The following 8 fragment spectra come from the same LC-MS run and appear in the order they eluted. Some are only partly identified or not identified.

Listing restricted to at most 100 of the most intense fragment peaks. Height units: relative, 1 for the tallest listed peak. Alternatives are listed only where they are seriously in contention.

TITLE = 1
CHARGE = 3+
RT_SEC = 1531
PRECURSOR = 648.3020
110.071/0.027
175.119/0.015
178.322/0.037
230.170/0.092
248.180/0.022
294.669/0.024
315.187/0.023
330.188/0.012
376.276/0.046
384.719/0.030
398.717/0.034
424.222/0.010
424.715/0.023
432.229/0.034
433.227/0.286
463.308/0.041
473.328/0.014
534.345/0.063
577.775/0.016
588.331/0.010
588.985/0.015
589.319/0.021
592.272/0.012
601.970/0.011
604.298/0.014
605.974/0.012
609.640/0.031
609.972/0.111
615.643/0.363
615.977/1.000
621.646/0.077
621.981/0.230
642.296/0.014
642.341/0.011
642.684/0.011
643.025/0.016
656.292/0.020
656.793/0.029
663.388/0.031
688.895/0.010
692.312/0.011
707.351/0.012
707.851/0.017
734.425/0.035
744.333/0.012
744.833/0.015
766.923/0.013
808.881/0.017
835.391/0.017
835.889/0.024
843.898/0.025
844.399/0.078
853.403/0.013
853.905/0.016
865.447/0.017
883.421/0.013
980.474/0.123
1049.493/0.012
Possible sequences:
1) (+229.16)-SDRAHS(+79.97)PC(+45.99)AQASK(+229.16) picked at isotope +1	35%
2) another sequence or form	65%
Annotated peaks: 433.227 = b6-H3PO4++ | 230.170 = whole tag | 534.345 = y3 | 376.276 = y1 | 463.308 = y2 | 432.229 = b2 | 398.717 = b5++ | 110.071 = Imm-H | 294.669 = b3++ | 865.447 = b6-H3PO4 | 642.296 = precursor-NH3+++ | 330.188 = b4++ | 642.341 = b4-NH3 | 588.331 = b3

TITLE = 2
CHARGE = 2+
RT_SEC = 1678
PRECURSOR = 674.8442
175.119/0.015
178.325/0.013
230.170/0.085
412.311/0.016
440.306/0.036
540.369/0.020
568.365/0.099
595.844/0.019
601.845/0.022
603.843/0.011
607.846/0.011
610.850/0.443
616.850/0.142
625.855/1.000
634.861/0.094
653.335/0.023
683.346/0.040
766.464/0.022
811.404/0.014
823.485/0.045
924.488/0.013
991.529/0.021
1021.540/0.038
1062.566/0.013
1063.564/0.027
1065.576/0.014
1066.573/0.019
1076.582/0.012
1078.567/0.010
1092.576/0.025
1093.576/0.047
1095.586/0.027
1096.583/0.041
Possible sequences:
1) (+229.16)-PLQPTGPS(+79.97)SR	55%
2) (+229.16)-PLQPTGPSS(+79.97)R	35%
Annotated peaks (first sequence): 625.855 = precursor-H3PO4++ | 568.365 = b3 | 230.170 = whole tag | 823.485 = b6 | 683.346 = y7-H3PO4 | 440.306 = b2 | 766.464 = b5 | 540.369 = a3 | 412.311 = a2 | 175.119 = y1 | 811.404 = y8-H3PO4 | 924.488 = y9-H3PO4 | 1076.582 = b9-H3PO4

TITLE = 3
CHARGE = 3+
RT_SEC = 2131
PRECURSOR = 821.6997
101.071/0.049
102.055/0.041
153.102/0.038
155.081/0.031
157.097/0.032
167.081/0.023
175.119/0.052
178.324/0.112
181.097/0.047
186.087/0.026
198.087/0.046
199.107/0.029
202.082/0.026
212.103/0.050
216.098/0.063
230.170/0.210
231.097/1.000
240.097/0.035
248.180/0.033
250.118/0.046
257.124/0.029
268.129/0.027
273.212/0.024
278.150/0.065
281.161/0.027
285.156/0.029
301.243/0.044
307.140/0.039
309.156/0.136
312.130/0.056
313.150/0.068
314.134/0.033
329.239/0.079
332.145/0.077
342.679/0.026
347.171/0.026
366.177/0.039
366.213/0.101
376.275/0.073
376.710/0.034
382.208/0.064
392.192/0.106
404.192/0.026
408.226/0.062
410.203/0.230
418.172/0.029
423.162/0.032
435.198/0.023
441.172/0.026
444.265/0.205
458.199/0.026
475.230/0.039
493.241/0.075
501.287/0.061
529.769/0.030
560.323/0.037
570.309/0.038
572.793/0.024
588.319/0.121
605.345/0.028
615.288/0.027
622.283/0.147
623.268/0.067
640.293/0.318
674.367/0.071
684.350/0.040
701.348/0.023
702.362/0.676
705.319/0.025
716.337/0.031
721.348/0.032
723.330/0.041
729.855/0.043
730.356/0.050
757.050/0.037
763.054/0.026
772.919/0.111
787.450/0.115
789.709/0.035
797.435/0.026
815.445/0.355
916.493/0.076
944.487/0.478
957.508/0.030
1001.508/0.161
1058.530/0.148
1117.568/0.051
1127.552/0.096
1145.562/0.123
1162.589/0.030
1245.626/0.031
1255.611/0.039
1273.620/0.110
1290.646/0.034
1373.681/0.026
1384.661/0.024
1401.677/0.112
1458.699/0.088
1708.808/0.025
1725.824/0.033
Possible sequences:
1) (+229.16)-VDGSNLEGGSQQGPST(+79.97)PPNTPD	85%
2) (+229.16)-VDGSNLEGGSQQGPS(+79.97)TPPNTPD	15%
Termini: one end was not made by the enzyme
Annotated peaks (first sequence): 231.097 = y2 | 702.362 = b5 | 944.487 = b7 | 815.445 = b6 | 640.293 = y6 | 410.203 = PPNT internal | 230.170 = whole tag | 444.265 = b2 | 1001.508 = b8 | 1058.530 = b9 | 622.283 = y6-H2O | 309.156 = PPN internal | 1145.562 = b10 | 588.319 = b4 | 787.450 = a6 | 1401.677 = b12 | 1273.620 = b11 | 1127.552 = b10-H2O | 1458.699 = b13 | 329.239 = b1 | 332.145 = y3 | 916.493 = a7 | 674.367 = a5 | 313.150 = PNT internal | 623.268 = y6-NH3 | 216.098 = SQ internal | 501.287 = b3 | 1117.568 = a10 | 212.103 = PN internal | 101.071 = Imm-Q | 181.097 = TP-H2O internal | 198.087 = SQ-H2O internal | 301.243 = a1 | 723.330 = y7-H3PO4 | 102.055 = Imm-E | 684.350 = b5-H2O | 1255.611 = b11-H2O | 570.309 = b4-H2O | 560.323 = a4 | 314.134 = y3-H2O | 1725.824 = b16-H3PO4 | 155.081 = GP internal | 1245.626 = a11 | 199.107 = TP internal | 257.124 = QQ internal | 797.435 = b6-H2O | 202.082 = SN internal | 186.087 = QG internal | 1373.681 = a12 | 1384.661 = b12-NH3

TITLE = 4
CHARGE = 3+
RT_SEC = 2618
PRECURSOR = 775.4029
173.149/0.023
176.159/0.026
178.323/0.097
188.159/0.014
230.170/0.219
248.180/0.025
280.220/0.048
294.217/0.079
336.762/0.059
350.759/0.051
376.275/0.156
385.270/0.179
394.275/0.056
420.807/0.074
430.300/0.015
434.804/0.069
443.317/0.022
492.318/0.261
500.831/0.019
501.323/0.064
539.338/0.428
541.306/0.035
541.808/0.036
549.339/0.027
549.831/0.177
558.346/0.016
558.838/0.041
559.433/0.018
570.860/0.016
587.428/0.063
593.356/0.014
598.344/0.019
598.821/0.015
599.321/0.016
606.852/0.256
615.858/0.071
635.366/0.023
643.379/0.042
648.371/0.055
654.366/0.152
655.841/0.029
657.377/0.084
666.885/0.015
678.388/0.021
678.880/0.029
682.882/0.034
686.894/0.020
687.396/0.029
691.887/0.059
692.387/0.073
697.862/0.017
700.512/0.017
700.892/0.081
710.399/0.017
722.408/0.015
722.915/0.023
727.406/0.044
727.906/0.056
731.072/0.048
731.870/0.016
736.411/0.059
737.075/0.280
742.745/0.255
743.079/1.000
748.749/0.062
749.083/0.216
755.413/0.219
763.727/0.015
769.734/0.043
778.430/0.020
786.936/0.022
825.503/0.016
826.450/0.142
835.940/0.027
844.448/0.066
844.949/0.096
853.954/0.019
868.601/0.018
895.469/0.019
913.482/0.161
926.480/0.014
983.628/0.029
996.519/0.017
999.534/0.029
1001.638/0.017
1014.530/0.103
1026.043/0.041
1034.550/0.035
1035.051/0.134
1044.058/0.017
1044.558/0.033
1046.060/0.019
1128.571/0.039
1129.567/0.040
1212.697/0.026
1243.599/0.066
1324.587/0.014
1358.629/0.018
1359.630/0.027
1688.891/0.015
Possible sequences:
1) (+229.16)-K(+229.16)LSVDNN(+0.98)T(+79.97)SATDYK(+229.16)	50%
2) (+229.16)-K(+229.16)LSVDN(+0.98)NT(+79.97)SATDYK(+229.16)	40%
Annotated peaks (first sequence): 539.338 = y2 | 492.318 = b5-H2O++ | 606.852 = b7-H2O++ | 742.745 = precursor-H3PO4+++ | 755.413 = y4 | 230.170 = whole tag | 385.270 = b3-H2O++ | 549.831 = b6-NH3++ | 913.482 = y6 | 376.275 = y1 | 654.366 = y3 | 826.450 = y5 | 844.949 = b12-H3PO4++ iso1 | 657.377 = b8-H3PO4++ | 700.892 = b9-H3PO4++ | 294.217 = b1++ | 615.858 = b7++ | 434.804 = b4-H2O++ | 844.448 = b12-H3PO4++ | 501.323 = b5++ | 587.428 = b1 | 736.411 = b10-H3PO4++ | 394.275 = b3++ | 350.759 = b2++ | 769.734 = precursor-NH3+++ | 983.628 = b5-H2O | 549.339 = b6-H2O++ | 1212.697 = b7-H2O | 786.936 = b11-H3PO4++ | 895.469 = y6-H2O | 559.433 = a1 | 868.601 = b4-H2O | 1001.638 = b5 | 700.512 = b2 | 996.519 = y7-H3PO4 | 558.346 = b6++

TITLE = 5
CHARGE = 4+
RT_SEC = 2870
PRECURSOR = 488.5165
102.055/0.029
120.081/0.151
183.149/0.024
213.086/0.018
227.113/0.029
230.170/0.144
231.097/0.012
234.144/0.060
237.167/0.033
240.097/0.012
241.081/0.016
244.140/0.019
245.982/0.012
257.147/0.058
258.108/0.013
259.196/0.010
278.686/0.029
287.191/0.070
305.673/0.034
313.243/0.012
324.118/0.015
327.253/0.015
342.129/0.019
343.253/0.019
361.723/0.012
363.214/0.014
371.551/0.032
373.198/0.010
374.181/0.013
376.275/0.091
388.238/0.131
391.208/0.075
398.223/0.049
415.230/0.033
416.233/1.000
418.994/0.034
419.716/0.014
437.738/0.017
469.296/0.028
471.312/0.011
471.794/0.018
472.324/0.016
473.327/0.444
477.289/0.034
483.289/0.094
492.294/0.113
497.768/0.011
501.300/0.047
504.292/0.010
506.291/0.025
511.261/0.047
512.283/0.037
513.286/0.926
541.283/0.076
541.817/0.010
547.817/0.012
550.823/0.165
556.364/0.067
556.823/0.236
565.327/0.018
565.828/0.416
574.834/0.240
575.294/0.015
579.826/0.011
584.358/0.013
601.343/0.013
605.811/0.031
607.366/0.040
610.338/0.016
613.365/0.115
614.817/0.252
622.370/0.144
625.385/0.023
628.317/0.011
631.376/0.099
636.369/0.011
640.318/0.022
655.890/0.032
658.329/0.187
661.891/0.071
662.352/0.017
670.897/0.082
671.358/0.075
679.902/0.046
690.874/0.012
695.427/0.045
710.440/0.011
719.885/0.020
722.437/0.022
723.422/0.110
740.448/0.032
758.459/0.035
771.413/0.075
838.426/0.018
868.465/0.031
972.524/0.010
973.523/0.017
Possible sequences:
1) (+229.16)-GEPPLFSRPST(+79.97)PK(+229.16)	95%
Termini: one end was not made by the enzyme
Annotated peaks: 416.233 = b2 | 513.286 = b3 | 473.327 = y2 | 565.828 = y8-H3PO4++ | 614.817 = y8++ | 120.081 = Imm-F | 622.370 = y9-H3PO4++ | 230.170 = whole tag | 388.238 = a2 | 492.294 = y7-H3PO4++ | 723.422 = b5 | 376.275 = y1 | 670.897 = y10-H3PO4++ | 541.283 = y7++ | 391.208 = FSR internal | 671.358 = y9++ | 287.191 = b1 | 556.364 = y3-H3PO4 | 398.223 = b2-H2O | 695.427 = a5 | 237.167 = y2++ | 740.448 = y5-H3PO4 | 605.811 = y8-H2O++ | 278.686 = y3-H3PO4++ | 102.055 = Imm-E | 719.885 = y10++ | 244.140 = SR internal | 838.426 = y5 | 662.352 = y9-H2O++ | 610.338 = b4 | 419.716 = y5++ | 601.343 = PLFSR internal | 690.874 = b11-H3PO4++ | 497.768 = y6++ | 504.292 = LFSR internal | 373.198 = FSR-H2O internal | 259.196 = a1

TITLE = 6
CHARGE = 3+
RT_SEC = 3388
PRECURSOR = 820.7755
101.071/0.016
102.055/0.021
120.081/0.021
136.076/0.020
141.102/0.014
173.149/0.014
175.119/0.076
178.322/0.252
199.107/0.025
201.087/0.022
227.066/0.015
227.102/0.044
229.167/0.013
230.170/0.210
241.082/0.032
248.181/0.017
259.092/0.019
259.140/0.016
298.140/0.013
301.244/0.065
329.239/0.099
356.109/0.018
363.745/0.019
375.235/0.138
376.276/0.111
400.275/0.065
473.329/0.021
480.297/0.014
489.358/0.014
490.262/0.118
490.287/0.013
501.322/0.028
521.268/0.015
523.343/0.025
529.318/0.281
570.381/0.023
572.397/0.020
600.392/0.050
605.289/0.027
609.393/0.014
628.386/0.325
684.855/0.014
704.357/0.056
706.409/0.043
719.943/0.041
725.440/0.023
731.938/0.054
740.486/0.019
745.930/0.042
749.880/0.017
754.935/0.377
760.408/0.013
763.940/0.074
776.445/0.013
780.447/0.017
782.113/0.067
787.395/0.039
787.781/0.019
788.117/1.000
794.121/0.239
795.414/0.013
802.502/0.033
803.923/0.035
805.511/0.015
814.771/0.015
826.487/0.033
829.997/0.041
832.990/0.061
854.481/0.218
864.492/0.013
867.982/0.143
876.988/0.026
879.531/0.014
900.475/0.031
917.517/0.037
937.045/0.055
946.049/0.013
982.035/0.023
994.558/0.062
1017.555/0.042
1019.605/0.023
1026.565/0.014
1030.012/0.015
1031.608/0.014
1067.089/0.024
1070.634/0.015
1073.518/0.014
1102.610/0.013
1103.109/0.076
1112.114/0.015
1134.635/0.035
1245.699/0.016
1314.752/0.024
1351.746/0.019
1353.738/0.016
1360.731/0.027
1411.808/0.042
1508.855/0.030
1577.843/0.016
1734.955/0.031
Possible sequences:
1) (+229.16)-VAEVPQ(+0.98)PPGK(+229.16)IT(+79.97)VDDVTR	90%
Annotated peaks: 788.117 = precursor-H3PO4+++ | 754.935 = y12-H3PO4++ | 628.386 = b4 | 529.318 = b3 | 854.481 = b6 | 230.170 = whole tag | 867.982 = y14-H3PO4++ | 375.235 = y3 | 490.262 = y4 | 329.239 = b1 | 175.119 = y1 | 301.244 = a1 | 400.275 = b2 | 994.558 = b15-H3PO4++ | 704.357 = y6 | 937.045 = b14-H3PO4++ | 731.938 = b10++ | 600.392 = a4 | 227.102 = PQ(+0.98) internal | 706.409 = y11-H3PO4++ | 1017.555 = y17-H3PO4++ | 1411.808 = y11-H3PO4 | 829.997 = b12-H3PO4++ | 787.395 = y7-H3PO4 | 917.517 = y15-H3PO4++ | 803.923 = y12++ | 826.487 = a6 | 900.475 = y8-H3PO4 | 1734.955 = y14-H3PO4 | 1508.855 = y12-H3PO4 | 501.322 = a3 | 605.289 = y5 | 199.107 = PQ(+0.98)-CO internal | 1314.752 = y10-H3PO4 | 725.440 = b5 | 982.035 = y16-H3PO4++ | 201.087 = AE internal | 102.055 = Imm-E | 259.140 = y2-NH3 | 814.771 = precursor-H2O+++ | 609.393 = PPGK(+229.16) internal | 879.531 = b13-H3PO4++ | 795.414 = y12-NH3++

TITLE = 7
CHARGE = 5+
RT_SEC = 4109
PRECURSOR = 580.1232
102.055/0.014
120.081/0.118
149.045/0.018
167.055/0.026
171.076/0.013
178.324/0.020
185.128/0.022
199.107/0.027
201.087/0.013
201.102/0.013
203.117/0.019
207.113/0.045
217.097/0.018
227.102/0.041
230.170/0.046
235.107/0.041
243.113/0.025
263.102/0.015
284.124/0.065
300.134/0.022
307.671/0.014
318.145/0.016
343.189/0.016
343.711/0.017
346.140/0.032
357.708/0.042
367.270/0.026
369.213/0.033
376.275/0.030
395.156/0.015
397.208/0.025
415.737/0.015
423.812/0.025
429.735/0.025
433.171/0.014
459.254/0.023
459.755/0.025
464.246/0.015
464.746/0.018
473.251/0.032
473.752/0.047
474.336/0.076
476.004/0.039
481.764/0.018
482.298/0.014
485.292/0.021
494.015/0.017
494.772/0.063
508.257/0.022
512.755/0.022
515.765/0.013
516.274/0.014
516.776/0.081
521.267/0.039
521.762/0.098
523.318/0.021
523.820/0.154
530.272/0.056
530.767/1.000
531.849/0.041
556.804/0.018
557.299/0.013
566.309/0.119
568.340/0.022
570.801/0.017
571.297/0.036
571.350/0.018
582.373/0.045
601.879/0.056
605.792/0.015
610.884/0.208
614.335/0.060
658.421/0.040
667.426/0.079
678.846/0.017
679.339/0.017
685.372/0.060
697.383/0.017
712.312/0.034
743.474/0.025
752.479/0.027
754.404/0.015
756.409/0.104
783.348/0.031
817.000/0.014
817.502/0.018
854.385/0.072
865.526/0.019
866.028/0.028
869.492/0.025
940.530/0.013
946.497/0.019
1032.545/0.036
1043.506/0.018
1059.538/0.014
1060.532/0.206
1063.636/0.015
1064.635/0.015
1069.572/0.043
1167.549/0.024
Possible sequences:
1) (+229.16)-SVS(+79.97)EAALAQ(+0.98)PEGLLGTDTLK(+229.16)K(+229.16)	85%
2) another sequence or form	15%
Annotated peaks: 610.884 = y7++ | 756.409 = b6-H3PO4 | 667.426 = y8++ | 474.336 = y4++ | 854.385 = b6 | 284.124 = PEG internal | 685.372 = b5-H3PO4 | 614.335 = b4-H3PO4 | 601.879 = y7-H2O++ | 230.170 = whole tag | 582.373 = y6++ | 1069.572 = b9-H3PO4 | 531.849 = y5++ | 658.421 = y8-H2O++ | 712.312 = b4 | 783.348 = b5 | 376.275 = y1 | 866.028 = y12++ iso1 | 752.479 = y10++ | 367.270 = y2++ | 869.492 = b7-H3PO4 | 397.208 = PEGL internal | 423.812 = y3++ | 743.474 = y10-H2O++ | 1167.549 = b9 | 485.292 = b3-H3PO4 | 865.526 = y12++ | 817.502 = y11++ iso1 | 102.055 = Imm-E | 817.000 = y11++ | 940.530 = b8-H3PO4

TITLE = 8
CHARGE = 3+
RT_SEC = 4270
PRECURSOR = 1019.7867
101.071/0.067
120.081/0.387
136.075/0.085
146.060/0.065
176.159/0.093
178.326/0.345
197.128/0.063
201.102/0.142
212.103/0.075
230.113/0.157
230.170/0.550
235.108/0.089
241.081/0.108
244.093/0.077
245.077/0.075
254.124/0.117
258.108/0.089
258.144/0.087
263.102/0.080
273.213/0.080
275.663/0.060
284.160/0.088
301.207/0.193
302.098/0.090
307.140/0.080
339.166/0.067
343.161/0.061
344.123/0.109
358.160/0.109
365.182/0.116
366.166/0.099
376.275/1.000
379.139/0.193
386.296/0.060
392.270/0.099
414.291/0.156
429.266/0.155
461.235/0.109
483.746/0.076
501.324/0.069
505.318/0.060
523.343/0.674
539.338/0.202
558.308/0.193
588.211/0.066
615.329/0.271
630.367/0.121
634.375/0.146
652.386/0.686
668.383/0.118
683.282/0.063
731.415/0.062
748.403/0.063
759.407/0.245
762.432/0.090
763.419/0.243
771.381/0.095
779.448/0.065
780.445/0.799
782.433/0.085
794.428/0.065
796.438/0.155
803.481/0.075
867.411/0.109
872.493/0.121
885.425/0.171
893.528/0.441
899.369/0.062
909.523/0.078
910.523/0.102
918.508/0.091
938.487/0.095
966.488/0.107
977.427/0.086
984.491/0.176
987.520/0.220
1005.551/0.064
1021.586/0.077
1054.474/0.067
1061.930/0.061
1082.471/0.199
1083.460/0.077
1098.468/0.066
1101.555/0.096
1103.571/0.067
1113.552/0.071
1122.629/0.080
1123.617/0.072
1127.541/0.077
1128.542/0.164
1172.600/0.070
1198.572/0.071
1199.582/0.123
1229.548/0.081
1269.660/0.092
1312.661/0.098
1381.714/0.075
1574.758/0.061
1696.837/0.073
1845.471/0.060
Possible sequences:
1) (+229.16)-AGAEGSS(+79.97)NVFS(+79.97)M(+15.99)FDQTQIQEFK(+229.16) picked at isotope +2	55%
2) (+229.16)-AGAEGS(+79.97)SNVFS(+79.97)M(+15.99)FDQTQIQEFK(+229.16) picked at isotope +2	35%
Annotated peaks (first sequence): 376.275 = y1 | 780.445 = y4 | 652.386 = y3 | 523.343 = y2 | 230.170 = whole tag | 893.528 = y5 | 120.081 = Imm-F | 615.329 = b5 | 763.419 = y4-NH3 | 1082.471 = b9 | 558.308 = b4 | 301.207 = b1 | 984.491 = b9-H3PO4 | 885.425 = b8-H3PO4 | 230.113 = QT internal | 429.266 = b3 | 634.375 = y3-H2O | 771.381 = b7-H3PO4 | 762.432 = y4-H2O | 235.108 = FD-CO internal | 258.108 = QE internal | 1229.548 = b10 | 263.102 = FD internal | 273.213 = a1 | 1122.629 = y7 | 244.093 = DQ internal | 1021.586 = y6 | 212.103 = QT-H2O internal | 1054.474 = a9 | 101.071 = Imm-Q

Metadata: Derived from Mus musculus. Sample conditions: strain: C57BL/6J; material: quadriceps muscle; extract: TiO2 phosphopeptide enrichment (acetyl-lysine flow-through); sex: female; mixed groups: young, aged, aged + Corylin, pooled reference. Enzyme used for proteolysis: trypsin. Instrument of acquisition: Orbitrap Fusion Lumos.